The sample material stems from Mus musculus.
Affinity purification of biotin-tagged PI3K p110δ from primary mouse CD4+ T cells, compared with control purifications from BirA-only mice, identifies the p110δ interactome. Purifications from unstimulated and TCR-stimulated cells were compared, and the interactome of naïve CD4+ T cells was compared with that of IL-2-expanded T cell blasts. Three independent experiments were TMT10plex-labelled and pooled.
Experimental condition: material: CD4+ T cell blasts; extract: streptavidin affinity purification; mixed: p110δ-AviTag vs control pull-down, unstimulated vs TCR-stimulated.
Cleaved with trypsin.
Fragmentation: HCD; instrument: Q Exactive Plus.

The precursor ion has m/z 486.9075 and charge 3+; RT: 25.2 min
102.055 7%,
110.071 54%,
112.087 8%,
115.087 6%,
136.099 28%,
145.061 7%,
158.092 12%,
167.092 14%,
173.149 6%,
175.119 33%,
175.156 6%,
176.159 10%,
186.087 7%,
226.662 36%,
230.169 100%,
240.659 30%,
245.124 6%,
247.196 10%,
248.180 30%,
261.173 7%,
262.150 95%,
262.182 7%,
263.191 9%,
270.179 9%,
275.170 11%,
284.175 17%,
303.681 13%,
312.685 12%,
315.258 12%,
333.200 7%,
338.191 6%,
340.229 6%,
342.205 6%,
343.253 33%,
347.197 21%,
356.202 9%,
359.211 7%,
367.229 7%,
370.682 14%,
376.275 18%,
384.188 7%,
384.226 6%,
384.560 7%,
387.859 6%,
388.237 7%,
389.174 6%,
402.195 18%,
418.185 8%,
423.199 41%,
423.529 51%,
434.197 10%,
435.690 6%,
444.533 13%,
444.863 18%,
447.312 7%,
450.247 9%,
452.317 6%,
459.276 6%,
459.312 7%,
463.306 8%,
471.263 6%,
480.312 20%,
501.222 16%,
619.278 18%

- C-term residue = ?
  Arginine, i.e. R.

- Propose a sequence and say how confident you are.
  [TMT6plex]-LHSGSEGQGDSR
Chance of being right: 0.99

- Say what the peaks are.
  m/z 102.055: Imm-E
m/z 110.071: Imm-H
m/z 112.087: Imm-R-NH3
m/z 145.061: int SG
m/z 158.092: y1-NH3+
m/z 175.119: y1+
m/z 186.087: int GQ
m/z 230.169: intact tag
m/z 240.659: b2++
m/z 245.124: y2-NH3+
m/z 262.150: y2+
m/z 275.170: b3-H2O++
m/z 284.175: b3++
m/z 303.681: b4-H2O++
m/z 312.685: b4++
m/z 315.258: a1+
m/z 343.253: b1+
m/z 347.197: b5-H2O++
m/z 356.202: b5++
m/z 434.197: y4+
m/z 452.317: a2+
m/z 480.312: b2+
m/z 619.278: y6+

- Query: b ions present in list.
  b1, b2, b3, b4 and b5.

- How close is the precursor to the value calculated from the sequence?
  The expected m/z is 486.9093, making the error -3.8 ppm.

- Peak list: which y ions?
  y1, y2, y4 and y6.